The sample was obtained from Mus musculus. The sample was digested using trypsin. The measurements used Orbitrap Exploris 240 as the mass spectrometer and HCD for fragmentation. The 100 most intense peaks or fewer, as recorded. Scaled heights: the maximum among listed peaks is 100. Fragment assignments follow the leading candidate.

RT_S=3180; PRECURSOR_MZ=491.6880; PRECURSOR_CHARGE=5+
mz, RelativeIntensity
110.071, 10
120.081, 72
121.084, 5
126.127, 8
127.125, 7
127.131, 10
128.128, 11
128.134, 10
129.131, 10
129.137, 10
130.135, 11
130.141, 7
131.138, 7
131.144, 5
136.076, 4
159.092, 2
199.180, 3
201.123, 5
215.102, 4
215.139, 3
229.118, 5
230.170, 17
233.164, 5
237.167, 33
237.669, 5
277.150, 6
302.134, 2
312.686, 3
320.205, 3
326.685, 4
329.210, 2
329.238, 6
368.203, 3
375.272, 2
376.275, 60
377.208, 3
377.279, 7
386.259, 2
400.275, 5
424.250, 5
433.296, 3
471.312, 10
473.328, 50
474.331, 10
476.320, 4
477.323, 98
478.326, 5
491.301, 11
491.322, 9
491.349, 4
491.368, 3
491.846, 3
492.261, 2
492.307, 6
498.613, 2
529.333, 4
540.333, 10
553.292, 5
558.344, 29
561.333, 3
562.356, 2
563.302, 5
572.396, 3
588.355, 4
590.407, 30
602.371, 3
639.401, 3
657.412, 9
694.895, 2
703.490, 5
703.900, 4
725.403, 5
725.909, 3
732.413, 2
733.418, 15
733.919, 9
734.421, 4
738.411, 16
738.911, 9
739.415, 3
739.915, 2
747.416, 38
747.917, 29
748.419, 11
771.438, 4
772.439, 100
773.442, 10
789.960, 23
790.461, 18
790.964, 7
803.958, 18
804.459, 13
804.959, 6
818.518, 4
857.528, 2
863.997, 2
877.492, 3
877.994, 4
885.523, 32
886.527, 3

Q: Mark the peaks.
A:
y1+ +K(+229.16): 376.28
y2+ +P: 473.33
y2++: 237.17
y3+ +D: 588.36
b2+ +(+229.16)-GH: 424.25
b3+ +E: 553.29
b3++: 277.15
b4++ +V: 326.69
b5++ +T: 377.21
b8++ +VLR: 561.33
b11++ +PST: 703.90
b12++ +S: 747.42
b12+++: 498.61
b13++ +I: 803.96
b14++ +F: 877.49
b5-H2O++: 368.20
b11-H2O++: 694.90
b12-H2O++: 738.41
imm H: 110.07
imm F: 120.08
tag ion: 230.17
reporter: 126.13
reporter: 127.13
reporter: 127.13
reporter: 128.13
reporter: 128.13
reporter: 129.13
reporter: 129.14
reporter: 130.14
reporter: 130.14
reporter: 131.14
reporter: 131.14
imm F isotope: 121.08
y2++ isotope: 237.67
y1+ isotope: 377.28
y2+ isotope: 474.33
b12-H2O++ isotope: 738.91
b12-H2O++ 2nd isotope: 739.42
b12-H2O++ 3rd isotope: 739.92
b12++ isotope: 747.92
b12++ 2nd isotope: 748.42
b13++ isotope: 804.46
b13++ 2nd isotope: 804.96
b14++ isotope: 877.99

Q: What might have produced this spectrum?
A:
1. (+229.16)-GHEVTVLRPSTSIFLDPK(+229.16) - firm, 99%

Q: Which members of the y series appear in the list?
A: y1, y2 and y3.